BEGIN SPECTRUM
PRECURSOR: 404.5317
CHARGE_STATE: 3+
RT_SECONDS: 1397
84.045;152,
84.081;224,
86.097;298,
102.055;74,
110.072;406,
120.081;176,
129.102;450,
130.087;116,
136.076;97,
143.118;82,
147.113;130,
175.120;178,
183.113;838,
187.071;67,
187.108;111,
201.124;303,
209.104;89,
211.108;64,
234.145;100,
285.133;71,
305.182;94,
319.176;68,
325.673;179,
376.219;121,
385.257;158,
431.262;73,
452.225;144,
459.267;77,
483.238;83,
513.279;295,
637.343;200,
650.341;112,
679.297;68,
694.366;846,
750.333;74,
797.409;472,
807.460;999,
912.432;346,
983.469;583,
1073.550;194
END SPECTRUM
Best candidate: EVADFHHAASK
Assignment confidence: firm, 99%
Modified residues: none
Calculated monoisotopic mass: 1210.5731 Da
Intensity explained: 49%
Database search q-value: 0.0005
Species: Homo sapiens
Measured neutral mass: 1210.573 Da
Ions assigned: 983.47 (y9); 797.41 (y7); 129.10 (y1-H2O); 110.07 (imm H); 912.43 (y8); 201.12 (a2); 513.28 (y5); 84.08 (imm K-NH3); 325.67 (y6++); 120.08 (imm F); 84.05 (imm E-H2O); 147.11 (y1); 376.22 (y4); 130.09 (y1-NH3); 650.34 (y6); 234.15 (y2); 305.18 (y3); 483.24 (y9-H2O++); 102.06 (a1); 211.11 (b2-H2O)

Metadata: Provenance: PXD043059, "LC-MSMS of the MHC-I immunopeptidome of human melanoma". Derived from Homo sapiens. Sample details: extract: MHC class I immunoprecipitated peptides. The peptides were analyzed without enzymatic digestion. The instrument was orbitrap.